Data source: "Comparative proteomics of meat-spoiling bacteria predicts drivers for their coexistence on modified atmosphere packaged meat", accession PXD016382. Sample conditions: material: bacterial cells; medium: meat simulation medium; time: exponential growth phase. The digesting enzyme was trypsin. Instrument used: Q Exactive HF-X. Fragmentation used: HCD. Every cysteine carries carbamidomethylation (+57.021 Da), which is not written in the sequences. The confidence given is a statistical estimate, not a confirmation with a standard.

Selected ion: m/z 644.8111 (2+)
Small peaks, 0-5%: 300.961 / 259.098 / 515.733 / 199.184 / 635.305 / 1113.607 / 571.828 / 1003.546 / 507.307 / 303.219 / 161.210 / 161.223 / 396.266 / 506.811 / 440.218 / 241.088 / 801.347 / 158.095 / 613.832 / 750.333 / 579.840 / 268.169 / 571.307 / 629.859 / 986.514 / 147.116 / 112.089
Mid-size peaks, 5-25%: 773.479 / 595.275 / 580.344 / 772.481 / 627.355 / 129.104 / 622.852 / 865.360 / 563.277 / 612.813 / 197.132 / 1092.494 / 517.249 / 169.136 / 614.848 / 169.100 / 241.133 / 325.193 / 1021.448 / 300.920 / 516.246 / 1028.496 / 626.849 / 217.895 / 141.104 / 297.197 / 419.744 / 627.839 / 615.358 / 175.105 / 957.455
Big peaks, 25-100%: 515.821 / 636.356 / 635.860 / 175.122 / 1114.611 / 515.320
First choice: VPAGVDDGQQM[Oxidation]R (confidence 99%)
PTMs: oxidation on M11
Theoretical neutral mass: 1287.5877 Da
Matched intensity: 26%
Cleavages seen: 8 of 11
Fragment annotation:
175.122  y1
635.305  y5
750.333  y6
865.360  y7
1021.448  y9
1092.494  y10
595.275  y11++
197.132  b2
268.169  b3
325.193  b4
158.095  y1-NH3
571.307  y5-CH4SO
957.455  y9-CH4SO
1028.496  y10-CH4SO
563.277  y11-CH4SO++
169.136  a2
297.197  a4
612.813  p-CH4SO++
440.218  int. PAGVD
112.089  immonium R-NH3